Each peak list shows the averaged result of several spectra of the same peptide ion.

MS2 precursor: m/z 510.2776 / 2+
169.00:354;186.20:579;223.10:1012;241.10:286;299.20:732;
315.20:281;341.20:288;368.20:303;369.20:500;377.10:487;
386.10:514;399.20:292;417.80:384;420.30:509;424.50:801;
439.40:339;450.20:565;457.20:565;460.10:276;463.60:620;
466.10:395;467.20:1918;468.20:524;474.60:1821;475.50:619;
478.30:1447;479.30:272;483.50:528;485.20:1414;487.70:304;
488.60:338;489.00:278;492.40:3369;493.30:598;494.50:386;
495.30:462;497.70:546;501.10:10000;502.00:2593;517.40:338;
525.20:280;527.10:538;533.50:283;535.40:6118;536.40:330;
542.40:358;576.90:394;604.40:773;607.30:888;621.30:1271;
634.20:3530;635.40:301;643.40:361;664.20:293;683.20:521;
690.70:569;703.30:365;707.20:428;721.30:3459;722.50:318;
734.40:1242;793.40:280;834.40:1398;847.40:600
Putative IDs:
- ANLSVGTTTR, probability 99%
Share of listed intensity explained: 58%
Backbone bonds with an ion: 7 of 9
Protein match: Serine/threonine-protein kinase sck2 (sck2, Q10364)
Residues: 416-425
Taxon: Schizosaccharomyces pombe
Order not fixed by the main ion series: T8-R10
Labelled peaks: [(501.10, "prec-H2O++"), (535.40, "y5+"), (634.20, "y6+"), (721.30, "y7+"), (467.20, "b5-H2O+"), (474.60, "y9++"), (478.30, "y4+"), (485.20, "b5+"), (834.40, "y8+"), (299.20, "b3+"), (186.20, "b2+"), (386.10, "b4+"), (369.20, "b4-NH3+"), (377.10, "y3+"), (703.30, "y7-H2O+"), (643.40, "b7+"), (542.40, "b6+"), (169.00, "b2-NH3+"), (536.40, "y5+ isotope"), (368.20, "b4-H2O+"), (525.20, "b6-NH3+"), (479.30, "y4+ isotope")]

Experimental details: Species of origin: Schizosaccharomyces pombe. MS2 fragmentation method: CID. Fragment tolerance: 0.5 m/z.